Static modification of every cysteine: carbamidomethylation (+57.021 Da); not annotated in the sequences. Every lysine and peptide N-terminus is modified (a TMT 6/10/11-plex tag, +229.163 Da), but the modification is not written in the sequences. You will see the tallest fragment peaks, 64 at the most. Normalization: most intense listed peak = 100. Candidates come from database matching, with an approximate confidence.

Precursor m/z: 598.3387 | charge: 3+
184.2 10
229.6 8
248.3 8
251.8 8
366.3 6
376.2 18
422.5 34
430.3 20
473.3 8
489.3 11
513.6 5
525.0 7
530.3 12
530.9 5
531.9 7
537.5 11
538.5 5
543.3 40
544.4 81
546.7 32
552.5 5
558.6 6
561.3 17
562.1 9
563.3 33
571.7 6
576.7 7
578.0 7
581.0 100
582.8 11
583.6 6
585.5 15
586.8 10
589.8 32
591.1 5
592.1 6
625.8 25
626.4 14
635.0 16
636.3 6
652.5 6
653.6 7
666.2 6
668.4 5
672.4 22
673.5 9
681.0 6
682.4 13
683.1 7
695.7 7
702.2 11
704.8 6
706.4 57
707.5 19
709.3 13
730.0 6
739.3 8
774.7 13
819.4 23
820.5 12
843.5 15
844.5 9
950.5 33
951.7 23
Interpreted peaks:
m/z 430.3: y4
m/z 706.4: y6
m/z 843.5: y7
m/z 422.5: y7++
m/z 561.3: y9++
m/z 672.4: b4
m/z 819.4: b5
m/z 950.5: b6
m/z 544.4: b7++
m/z 682.4: b9++
m/z 774.7: b11++
m/z 543.3: y5 or b3
m/z 625.8: y10++ or b8++
m/z 673.5: b4 M+1
m/z 707.5: y6 M+1
m/z 820.5: b5 M+1
m/z 844.5: y7 M+1
Putative peptide: LTVEFMHYIIAAR - 0.99
Mods: only the fixed ones
Calculated monoisotopic mass: 1791.9909 Da
Share of listed intensity explained: 44%
Bond coverage: 6 of 12
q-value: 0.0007
Precursor neutral mass: 1791.994 Da
Residues the ladder does not order: L1-E4, Y8-I9, I10-A11, A12-R13

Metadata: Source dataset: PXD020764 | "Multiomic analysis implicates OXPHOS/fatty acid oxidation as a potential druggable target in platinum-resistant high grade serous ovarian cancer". Organism of origin: Homo sapiens. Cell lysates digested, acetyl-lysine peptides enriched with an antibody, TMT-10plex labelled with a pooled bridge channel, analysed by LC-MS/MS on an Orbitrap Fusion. The digestion used trypsin. Instrument: Orbitrap Fusion; fragmentation: CID. The fragment scans are low resolution (about ±0.5 m/z).